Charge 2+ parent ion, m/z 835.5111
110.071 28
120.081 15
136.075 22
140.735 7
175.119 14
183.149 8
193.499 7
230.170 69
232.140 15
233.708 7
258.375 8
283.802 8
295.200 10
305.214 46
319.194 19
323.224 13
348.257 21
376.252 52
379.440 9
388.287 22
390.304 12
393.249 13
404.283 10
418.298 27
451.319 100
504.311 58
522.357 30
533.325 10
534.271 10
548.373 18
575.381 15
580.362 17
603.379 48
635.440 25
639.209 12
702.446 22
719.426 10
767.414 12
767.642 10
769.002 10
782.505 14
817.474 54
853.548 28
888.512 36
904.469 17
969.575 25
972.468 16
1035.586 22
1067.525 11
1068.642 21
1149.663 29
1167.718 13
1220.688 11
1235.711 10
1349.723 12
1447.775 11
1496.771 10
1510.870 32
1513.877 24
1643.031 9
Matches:
- (tmtpro)-AQVVDAFLAK(tmtpro) | 0.99
Molecular formula: C65[13C]14H130N14[15N]4O20
Monoisotopic mass: 1669.0060 Da
Precursor mass error: +1.0 ppm
Explained intensity: 46%
Source protein: Conserved oligomeric Golgi complex subunit 6 (Cog6, Q8R3I3)
Order not shown by the fragments: none
Ion assignments:
m/z 120.081: immonium F
m/z 305.214: cleaved tag
m/z 348.257: a1
m/z 376.252: b1
m/z 451.319: y1
m/z 504.311: b2
m/z 522.357: y2
m/z 575.381: a3
m/z 603.379: b3
m/z 635.440: y3
m/z 702.446: b4
m/z 782.505: y4
m/z 817.474: b5
m/z 853.548: y5
m/z 888.512: b6
m/z 1035.586: b7

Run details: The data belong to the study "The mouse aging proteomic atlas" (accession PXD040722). Biological source: Mus musculus. Sample details: strain: C57BL/6J; genotype: wild type; mixed in run: ages 6, 15, 24 and 30 months. Peptides were produced with trypsin as the protease. Which instrument? Orbitrap Fusion Lumos.